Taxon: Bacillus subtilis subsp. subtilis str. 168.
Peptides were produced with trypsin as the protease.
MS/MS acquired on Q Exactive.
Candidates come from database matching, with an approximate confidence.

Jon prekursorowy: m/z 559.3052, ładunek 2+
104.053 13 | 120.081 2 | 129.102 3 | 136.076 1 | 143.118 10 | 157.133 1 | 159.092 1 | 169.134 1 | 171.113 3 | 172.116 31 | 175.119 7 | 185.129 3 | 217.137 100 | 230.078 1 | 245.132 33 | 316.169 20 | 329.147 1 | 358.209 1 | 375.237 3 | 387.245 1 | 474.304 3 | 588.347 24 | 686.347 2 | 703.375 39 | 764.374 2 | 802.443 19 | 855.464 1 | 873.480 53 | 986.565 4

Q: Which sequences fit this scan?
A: MIAVN[Deamidated]NVSLR (confidence 0.98)

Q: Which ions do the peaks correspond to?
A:
a2	217.137
y8	873.480
y6	703.375
b2	245.132
y5	588.347
b3	316.169
y7	802.443
imm(M)	104.053
int. AV-CO	143.118
y1	175.119
y9	986.565
int. IA	185.129
y4	474.304
y3	375.237
int. AV	171.113
y6-NH3	686.347
y8-H2O	855.464
int. N[Deamidated]N	230.078
y3-NH3	358.209
int. VN[Deamidated]N	329.147
int. IA-CO	157.133